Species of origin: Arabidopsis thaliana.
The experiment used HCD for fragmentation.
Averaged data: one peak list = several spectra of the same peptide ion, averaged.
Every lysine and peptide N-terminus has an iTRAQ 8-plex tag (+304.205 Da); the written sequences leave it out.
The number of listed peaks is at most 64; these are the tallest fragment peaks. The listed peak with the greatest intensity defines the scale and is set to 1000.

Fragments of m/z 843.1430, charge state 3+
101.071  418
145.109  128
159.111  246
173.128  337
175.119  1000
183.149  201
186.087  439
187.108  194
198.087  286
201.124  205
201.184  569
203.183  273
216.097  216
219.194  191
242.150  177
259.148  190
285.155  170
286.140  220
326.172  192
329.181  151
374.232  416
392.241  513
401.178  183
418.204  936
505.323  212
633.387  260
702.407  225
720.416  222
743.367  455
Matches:
1) SLQSVGQIIGEVLRPLDNER: probable, 90%
Modifications: only the fixed ones
Explained intensity: 73%
Bond coverage: 7 of 19
Stretches of unproven order: V5-R14, P15-D17, N18-E19
Peak labels: 101.071 = imm(Q), 159.111 = int(SV-CO), 175.119 = y1, 186.087 = int(GQ), 187.108 = int(SV), 198.087 = int(QS-H2O), 216.097 = int(QS), 242.150 = int(LQ), 285.155 = int(VGQ), 286.140 = int(GEV), 326.172 = int(PLD), 329.181 = int(LQS), 392.241 = b1, 401.178 = y3-NH3, 418.204 = y3, 505.323 = b2, 633.387 = b3, 702.407 = b4-H2O, 720.416 = b4, 743.367 = y6